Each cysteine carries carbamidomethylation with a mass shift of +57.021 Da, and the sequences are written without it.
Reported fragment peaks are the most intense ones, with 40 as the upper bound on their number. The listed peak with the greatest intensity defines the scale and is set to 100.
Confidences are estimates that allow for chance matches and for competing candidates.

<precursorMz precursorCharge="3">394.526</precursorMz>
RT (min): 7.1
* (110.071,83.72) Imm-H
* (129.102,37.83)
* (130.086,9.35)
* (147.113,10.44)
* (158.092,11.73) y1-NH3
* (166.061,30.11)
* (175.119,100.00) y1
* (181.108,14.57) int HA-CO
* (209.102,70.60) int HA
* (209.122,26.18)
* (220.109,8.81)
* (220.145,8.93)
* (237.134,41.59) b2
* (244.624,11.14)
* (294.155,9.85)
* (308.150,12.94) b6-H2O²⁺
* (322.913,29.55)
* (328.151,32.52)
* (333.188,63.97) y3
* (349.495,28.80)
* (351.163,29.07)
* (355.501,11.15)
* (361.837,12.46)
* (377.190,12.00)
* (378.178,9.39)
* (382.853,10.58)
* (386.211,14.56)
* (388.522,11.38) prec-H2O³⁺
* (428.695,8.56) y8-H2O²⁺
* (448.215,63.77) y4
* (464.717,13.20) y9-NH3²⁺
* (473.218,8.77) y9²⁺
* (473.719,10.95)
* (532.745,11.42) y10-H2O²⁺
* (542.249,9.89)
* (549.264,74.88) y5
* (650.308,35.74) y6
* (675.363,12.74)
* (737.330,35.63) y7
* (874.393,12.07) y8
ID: VHAHSTTDSAR
Posterior probability: 0.99
Alternatives: none in contention
Mods: none
Monoisotopic mass: 1180.5585 Da
Intensity explained: 64%
Cleavages seen: 8 of 10
Protein: G-protein coupled receptor 39 (GPR39, O43194)
Residues: 376-386
Species: Homo sapiens
Neutral mass: 1180.556 Da
Order taken from the database: V1-H2, S9-A10

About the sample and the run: This one is from Homo sapiens. Proteins were proteolysed with trypsin. Note that fragmentation was by HCD.